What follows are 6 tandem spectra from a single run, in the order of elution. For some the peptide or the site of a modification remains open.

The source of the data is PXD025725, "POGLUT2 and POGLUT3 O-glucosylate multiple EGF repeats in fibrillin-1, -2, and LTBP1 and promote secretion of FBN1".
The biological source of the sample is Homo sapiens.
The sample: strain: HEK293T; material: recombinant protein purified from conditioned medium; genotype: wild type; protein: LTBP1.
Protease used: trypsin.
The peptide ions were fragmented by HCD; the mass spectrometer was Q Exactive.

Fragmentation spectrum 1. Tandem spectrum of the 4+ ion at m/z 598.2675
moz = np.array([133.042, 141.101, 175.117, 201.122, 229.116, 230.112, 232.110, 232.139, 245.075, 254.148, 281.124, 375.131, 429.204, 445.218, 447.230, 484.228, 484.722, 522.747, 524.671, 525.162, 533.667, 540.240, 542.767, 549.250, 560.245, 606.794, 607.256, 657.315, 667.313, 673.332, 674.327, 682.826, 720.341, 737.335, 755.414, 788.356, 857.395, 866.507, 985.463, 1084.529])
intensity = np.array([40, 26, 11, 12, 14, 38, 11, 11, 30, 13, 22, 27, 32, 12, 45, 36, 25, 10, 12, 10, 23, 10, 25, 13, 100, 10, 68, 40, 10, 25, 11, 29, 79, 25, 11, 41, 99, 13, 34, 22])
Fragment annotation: y1 +R at 175.117; y2 +G at 232.139; y4 +SQ at 447.230; y5 +C(+57.02) at 607.256; y6 +L at 720.341; y7 +H at 857.395; y7(2+) at 429.204; y8 +Q at 985.463; y9 +V at 1084.529; y9(2+) at 542.767; y10(2+) +Q at 606.794; y11(2+) +T at 657.315; y12(2+) +C(+57.02) at 737.335; b3 +(+57.02)-KC(+57.02)V at 445.218; b4 +D at 560.245; b5 +I at 673.332; b6 +D at 788.356; y8-H2O(2+) at 484.228; y8-NH3(2+) at 484.722; internal-DI-CO at 201.122; internal-DI at 229.116; internal-TQ at 230.112; internal-DE at 245.075; internal-C(+57.02)VD at 375.131; Imm-C(cam) at 133.042
Peptide matches:
#1 (+57.02)-KC(+57.02)VDIDEC(+57.02)TQVQHLC(+57.02)SQGR, 50%
#2 K(+57.02)C(+57.02)VDIDEC(+57.02)TQVQHLC(+57.02)SQGR, 20%
#3 anything else, 30%

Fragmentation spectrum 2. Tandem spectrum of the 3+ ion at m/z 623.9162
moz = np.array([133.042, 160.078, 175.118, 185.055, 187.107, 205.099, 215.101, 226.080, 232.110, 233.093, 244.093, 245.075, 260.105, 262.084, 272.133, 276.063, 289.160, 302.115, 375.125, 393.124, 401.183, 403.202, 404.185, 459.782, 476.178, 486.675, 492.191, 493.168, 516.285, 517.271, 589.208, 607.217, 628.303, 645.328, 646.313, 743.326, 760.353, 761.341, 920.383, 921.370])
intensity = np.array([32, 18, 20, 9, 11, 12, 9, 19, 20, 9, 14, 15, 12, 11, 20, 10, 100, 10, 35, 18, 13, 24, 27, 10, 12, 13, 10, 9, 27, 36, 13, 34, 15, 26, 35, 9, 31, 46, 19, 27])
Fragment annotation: y1 +R at 175.118; y2 +N at 289.160; y3 +N(+0.98) at 404.185; y4 +L at 517.271; y5 +E at 646.313; y6 +D at 761.341; y7 +C(+57.02) at 921.370; b2 +MT at 233.093; b3 +C(+57.02) at 393.124; b4 +V at 492.191; b5 +D at 607.217; y2-NH3 at 272.133; y5-H2O at 628.303; y6-H2O at 743.326; b5-H2O at 589.208; a2 at 205.099; internal-VD-CO at 187.107; internal-VD at 215.101; internal-NE-H2O at 226.080; internal-C(+57.02)V-CO at 232.110; internal-NE at 244.093; internal-DE at 245.075; internal-C(+57.02)V at 260.105; internal-TC(+57.02) at 262.084; internal-C(+57.02)D at 276.063; internal-TC(+57.02)VD at 476.178; Imm-C(cam) at 133.042
Peptide matches:
#1 MTC(+57.02)VDVNEC(+57.02)DELN(+0.98)NR, 90%
#2 MTC(+57.02)VDVN(+0.98)EC(+57.02)DELNNR, 5%
Chemical formula: C71H116N22O31S3

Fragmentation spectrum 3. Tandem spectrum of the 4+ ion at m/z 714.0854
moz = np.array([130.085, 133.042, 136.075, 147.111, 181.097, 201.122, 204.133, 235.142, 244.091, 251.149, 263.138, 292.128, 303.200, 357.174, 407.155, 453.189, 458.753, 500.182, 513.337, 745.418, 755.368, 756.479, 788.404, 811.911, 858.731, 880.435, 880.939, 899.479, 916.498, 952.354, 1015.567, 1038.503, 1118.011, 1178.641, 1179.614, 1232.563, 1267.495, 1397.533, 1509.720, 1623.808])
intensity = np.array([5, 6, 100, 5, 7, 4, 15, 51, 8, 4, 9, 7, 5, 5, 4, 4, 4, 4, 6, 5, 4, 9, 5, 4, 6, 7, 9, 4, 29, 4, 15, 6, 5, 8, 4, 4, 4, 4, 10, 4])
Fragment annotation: y1 +K at 147.111; y2 +G at 204.133; y3 +V at 303.200; y5 +PL at 513.337; y8 +C(+57.02)SR at 916.498; y8(2+) at 458.753; y9 +V at 1015.567; y10 +Y at 1178.641; y13 +SDE at 1509.720; y13(2+) at 755.368; y14(2+) +L at 811.911; y15(2+) +H at 880.435; y18(2+) +C(+57.02)WE at 1118.011; b2 +VY at 263.138; y1-NH3 at 130.085; y8-NH3 at 899.479; a2 at 235.142; internal-LS at 201.122; internal-QD at 244.091; internal-HL at 251.149; internal-YQ at 292.128; internal-QDL at 357.174; internal-YQD at 407.155; internal-WEH at 453.189; Imm-C(cam) at 133.042; Imm-Y at 136.075; y15(2+) iso1 at 880.939
Peptide matches:
#1 VYQDLC(+57.02)WEHLSDEYVC(+57.02)SRPLVGK, 99%
Chemical formula: C126H189N33O39S2

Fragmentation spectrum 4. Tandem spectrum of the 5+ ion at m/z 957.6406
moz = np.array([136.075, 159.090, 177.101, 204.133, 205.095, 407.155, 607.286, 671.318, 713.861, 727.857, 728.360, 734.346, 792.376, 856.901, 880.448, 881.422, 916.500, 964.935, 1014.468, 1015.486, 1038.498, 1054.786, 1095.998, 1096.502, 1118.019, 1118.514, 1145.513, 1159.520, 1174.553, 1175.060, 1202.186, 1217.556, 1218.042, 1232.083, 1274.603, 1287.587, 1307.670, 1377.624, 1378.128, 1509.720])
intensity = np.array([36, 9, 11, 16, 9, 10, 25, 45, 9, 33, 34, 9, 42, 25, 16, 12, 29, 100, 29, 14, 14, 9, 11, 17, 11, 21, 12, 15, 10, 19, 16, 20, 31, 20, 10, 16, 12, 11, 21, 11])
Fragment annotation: y2 +GK at 204.133; y8 at 916.500; y11 +EYV at 1307.670; y13 +SD at 1509.720; y15(2+) +HL at 880.448; y18(2+) +C(+57.02)WE at 1118.019; y19(2+) +L at 1174.553; y20(2+) +D at 1232.083; y22(2+) +YQ at 1377.624; b10(2+) at 607.286; b11(2+) +Q at 671.318; b12(2+) +I at 727.857; b13(2+) +E at 792.376; b14(2+) +E at 856.901; b16(2+) +TD at 964.935; b17(2+) +V at 1014.468; b18(2+) +Y at 1095.998; b20(2+) +QD at 1217.556; y21-NH3(2+) at 1287.587; internal-YQD at 407.155; Imm-Y at 136.075; Imm-W at 159.090; b12(2+) iso1 at 728.360; b18(2+) iso1 at 1096.502; y18(2+) iso1 at 1118.514; y19(2+) iso1 at 1175.060; y22(2+) iso1 at 1378.128
Peptide matches:
#1 RC(+57.02)IRPAESNEQIEETDVYQDLC(+57.02)WEHLSDEYVC(+57.02)SRPLVGK at M+3, 75%
#2 RC(+57.02)IRPAESNEQIEETDVYQ(+0.98)DLC(+57.02)WEHLSDEYVC(+57.02)SRPLVGK at M+2, 15%

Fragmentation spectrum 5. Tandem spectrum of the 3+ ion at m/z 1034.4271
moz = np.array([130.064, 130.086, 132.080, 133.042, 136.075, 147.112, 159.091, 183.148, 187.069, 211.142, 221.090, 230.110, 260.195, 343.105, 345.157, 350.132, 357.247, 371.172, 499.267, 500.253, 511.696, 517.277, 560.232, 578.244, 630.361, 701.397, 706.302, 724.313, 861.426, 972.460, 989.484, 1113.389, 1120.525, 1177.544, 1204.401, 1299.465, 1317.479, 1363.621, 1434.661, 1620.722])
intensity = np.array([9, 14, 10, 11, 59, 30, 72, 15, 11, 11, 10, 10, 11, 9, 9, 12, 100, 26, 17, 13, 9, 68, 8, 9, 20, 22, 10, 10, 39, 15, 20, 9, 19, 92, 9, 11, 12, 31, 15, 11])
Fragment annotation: y1 +K at 147.112; y2 +L at 260.195; y3 +P at 357.247; y4 +C(+57.02) at 517.277; y5 +L at 630.361; y6 +A at 701.397; y7 +C(+57.02) at 861.426; y8 +Q at 989.484; y9 +M at 1120.525; y10 +G at 1177.544; y11 +W at 1363.621; y12 +A at 1434.661; y14 +GE at 1620.722; b2 +QT at 230.110; b6 at 724.313; b9 +C(+57.02)C(+57.02)C(+57.02) at 1204.401; b10 +L at 1317.479; y1-NH3 at 130.086; y4-H2O at 499.267; y4-NH3 at 500.253; y8-NH3 at 972.460; b5-NH3 at 578.244; b6-H2O at 706.302; b10-H2O at 1299.465; internal-PL-CO at 183.148; internal-GE at 187.069; internal-PL at 211.142; internal-YG at 221.090; internal-C(+57.02)AL at 345.157; internal-YGE at 350.132; internal-LC(+57.02)P at 371.172; Imm-C(cam) at 133.042; Imm-Y at 136.075; Imm-W at 159.091
Peptide matches:
#1 QTTYTEC(+57.02)C(+57.02)C(+57.02)LYGEAWGMQC(+57.02)ALC(+57.02)PLK at M+1, 99%
Chemical formula: C130H198N34O42S6

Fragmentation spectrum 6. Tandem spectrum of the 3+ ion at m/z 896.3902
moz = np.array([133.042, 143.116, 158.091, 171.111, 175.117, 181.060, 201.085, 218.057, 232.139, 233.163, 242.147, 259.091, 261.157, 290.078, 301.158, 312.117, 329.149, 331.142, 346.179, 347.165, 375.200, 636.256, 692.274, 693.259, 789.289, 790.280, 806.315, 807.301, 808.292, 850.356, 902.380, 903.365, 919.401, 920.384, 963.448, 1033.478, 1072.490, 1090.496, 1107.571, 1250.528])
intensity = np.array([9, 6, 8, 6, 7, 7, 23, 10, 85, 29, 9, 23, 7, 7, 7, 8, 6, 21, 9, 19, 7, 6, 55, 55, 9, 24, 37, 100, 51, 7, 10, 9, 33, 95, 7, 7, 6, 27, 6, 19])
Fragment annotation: y1 +R at 175.117; y2 +G at 232.139; y3 +N(+0.98) at 347.165; y6 +GC(+57.02)E at 693.259; y7 +N at 807.301; y8 +L at 920.384; y10 +GI at 1090.496; y11 +C(+57.02) at 1250.528; b2 +FL at 261.157; b3 +N at 375.200; y1-NH3 at 158.091; y7-H2O at 789.289; y7-NH3 at 790.280; y8-H2O at 902.380; y8-NH3 at 903.365; b7-NH3 at 850.356; b8-NH3 at 963.448; a2 at 233.163; internal-GI-CO at 143.116; internal-GI at 171.111; internal-AE at 201.085; internal-C(+57.02)G at 218.057; internal-LQ at 242.147; internal-EE at 259.091; internal-EC(+57.02) at 290.078; internal-C(+57.02)GI at 331.142; Imm-C(cam) at 133.042
Peptide matches:
#1 FLNSFEELQAEEC(+57.02)GILNGC(+57.02)EN(+0.98)GR, 95%
Chemical formula: C112H171N31O42S2